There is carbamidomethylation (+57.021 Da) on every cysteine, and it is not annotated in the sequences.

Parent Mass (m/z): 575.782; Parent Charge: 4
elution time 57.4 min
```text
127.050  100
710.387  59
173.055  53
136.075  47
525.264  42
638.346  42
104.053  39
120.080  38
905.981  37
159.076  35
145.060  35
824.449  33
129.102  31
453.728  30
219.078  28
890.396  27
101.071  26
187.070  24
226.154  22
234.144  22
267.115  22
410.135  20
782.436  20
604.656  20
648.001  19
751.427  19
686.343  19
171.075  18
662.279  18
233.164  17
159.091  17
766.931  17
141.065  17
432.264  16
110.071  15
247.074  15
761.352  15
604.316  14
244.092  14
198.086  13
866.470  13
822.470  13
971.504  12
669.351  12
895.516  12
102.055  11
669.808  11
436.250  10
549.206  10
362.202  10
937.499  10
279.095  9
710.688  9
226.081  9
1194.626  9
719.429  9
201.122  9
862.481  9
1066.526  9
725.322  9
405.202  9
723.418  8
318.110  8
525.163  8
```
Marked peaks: [(101.071, "Q immonium"), (102.055, "E immonium"), (104.053, "M immonium"), (129.102, "y1-18"), (136.075, "Y immonium"), (145.060, "a2"), (159.076, "int(DA-28)"), (173.055, "b2"), (187.070, "int(DA)"), (219.078, "int(DM-28)"), (226.081, "b3-18"), (226.154, "int(PK)"), (234.144, "y2"), (244.092, "b3"), (247.074, "int(DM)"), (279.095, "int(YD)"), (318.110, "int(ADM)"), (362.202, "y3"), (410.135, "int(DMY)"), (525.163, "int(DMYD)"), (525.264, "y4"), (604.316, "y15^3"), (604.656, "y15^3+i"), (638.346, "y5"), (648.001, "y16^3"), (669.351, "int(PKKEDA)"), (686.343, "y17^3"), (710.387, "y12^2"), (751.427, "y6"), (766.931, "y13^2"), (822.470, "y7"), (824.449, "y14^2"), (905.981, "y15^2"), (937.499, "y8"), (971.504, "y16^2"), (1066.526, "y9"), (1194.626, "y10")]
Candidate: GDADMYDLPKKEDALLYQSK
How sure: firm, 99%
Mods: none; Calculated monoisotopic mass: 2299.1042 Da; From protein: Emerin (EMD, P50402); Location: 69-88

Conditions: Sample from Homo sapiens. Proteins were proteolysed with trypsin. Method used for fragmentation: HCD.